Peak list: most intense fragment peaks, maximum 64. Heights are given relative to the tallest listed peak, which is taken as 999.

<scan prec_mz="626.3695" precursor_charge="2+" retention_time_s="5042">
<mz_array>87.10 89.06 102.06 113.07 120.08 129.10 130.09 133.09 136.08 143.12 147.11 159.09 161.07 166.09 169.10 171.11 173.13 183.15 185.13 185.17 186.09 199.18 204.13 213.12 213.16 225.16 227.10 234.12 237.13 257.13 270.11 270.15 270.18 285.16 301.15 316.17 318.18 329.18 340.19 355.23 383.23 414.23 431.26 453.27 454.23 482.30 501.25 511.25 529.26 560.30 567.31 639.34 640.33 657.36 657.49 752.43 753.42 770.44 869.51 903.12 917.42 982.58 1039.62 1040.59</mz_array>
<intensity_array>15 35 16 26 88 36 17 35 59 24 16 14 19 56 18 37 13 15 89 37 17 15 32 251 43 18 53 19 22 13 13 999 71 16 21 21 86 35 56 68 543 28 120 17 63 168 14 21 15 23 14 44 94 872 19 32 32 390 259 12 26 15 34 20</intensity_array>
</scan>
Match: (+27.99)-AIGLVIPELNGK (strong)
Modifications: formylation on the N-terminus | Chemical formula: C57H98N14O17 | Matched intensity: 88% | Bonds covered: 10 of 11 | Neutral mass: 1250.724 Da
Peak annotations:
mz,ion
147.11,y1
204.13,y2
318.18,y3
431.26,y4
560.30,y5
657.36,y6
329.18,y6^2+
770.44,y7
869.51,y8
1039.62,y10
213.12,b2
270.15,b3
383.23,b4
482.30,b5
129.10,y1-H2O
130.09,y1-NH3
301.15,y3-NH3
414.23,y4-NH3
639.34,y6-H2O
640.33,y6-NH3
752.43,y7-H2O
753.42,y7-NH3
185.13,a2
355.23,a4
143.12,IG-CO internal
171.11,IG internal
185.17,LV-CO internal
213.16,LV internal
227.10,PE internal
270.18,GLV internal
285.16,LNG internal
340.19,IPE internal
453.27,IPEL internal
454.23,PELN internal
511.25,PELNG internal
102.06,E immonium

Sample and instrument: This sample is of Segatella baroniae B14 origin. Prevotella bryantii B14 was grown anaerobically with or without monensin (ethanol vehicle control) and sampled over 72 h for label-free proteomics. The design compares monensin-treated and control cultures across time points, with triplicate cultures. Recorded for this sample: strain: B14; material: cells; medium: M2-B. Proteins were proteolysed with trypsin. The spectra come from Q Exactive HF, and fragmentation was by HCD.